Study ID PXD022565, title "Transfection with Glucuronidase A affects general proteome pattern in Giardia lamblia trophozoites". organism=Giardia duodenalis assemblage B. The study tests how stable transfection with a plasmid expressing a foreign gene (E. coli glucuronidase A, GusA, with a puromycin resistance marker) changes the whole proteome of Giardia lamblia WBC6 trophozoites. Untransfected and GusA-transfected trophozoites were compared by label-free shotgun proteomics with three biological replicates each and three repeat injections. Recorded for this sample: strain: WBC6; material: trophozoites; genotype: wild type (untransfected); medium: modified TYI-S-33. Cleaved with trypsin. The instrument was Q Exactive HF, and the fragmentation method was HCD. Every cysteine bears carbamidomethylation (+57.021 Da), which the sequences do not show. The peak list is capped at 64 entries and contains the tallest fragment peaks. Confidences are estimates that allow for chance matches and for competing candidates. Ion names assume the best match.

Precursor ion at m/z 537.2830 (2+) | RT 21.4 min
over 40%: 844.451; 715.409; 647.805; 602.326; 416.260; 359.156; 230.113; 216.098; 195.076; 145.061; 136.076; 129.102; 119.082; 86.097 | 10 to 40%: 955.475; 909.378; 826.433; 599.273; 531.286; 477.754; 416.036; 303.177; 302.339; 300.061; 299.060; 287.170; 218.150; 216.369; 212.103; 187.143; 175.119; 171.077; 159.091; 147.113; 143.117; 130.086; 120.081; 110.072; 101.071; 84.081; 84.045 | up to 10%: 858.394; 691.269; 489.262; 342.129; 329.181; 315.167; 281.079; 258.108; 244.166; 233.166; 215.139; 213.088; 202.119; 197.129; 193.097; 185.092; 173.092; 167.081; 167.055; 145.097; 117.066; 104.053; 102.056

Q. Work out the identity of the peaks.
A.
* 175.119 = y1
* 303.177 = y2
* 416.260 = y3
* 531.286 = y4
* 602.326 = y5
* 715.409 = y6
* 844.451 = y7
* 230.113 = b2
* 359.156 = b3
* 955.475 = y8-NH3
* 477.754 = y8-H2O++
* 212.103 = b2-H2O
* 213.088 = b2-NH3
* 342.129 = b3-NH3
* 202.119 = a2
* 84.045 = imm. E-H2O
* 86.097 = imm. L/I
* 101.071 = imm. Q
* 102.056 = imm. E

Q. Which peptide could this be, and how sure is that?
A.
1. TQEIADLQR (prob. 99%)

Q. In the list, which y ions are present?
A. y1, y2, y3, y4, y5, y6 and y7.

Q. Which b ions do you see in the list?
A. b2 and b3.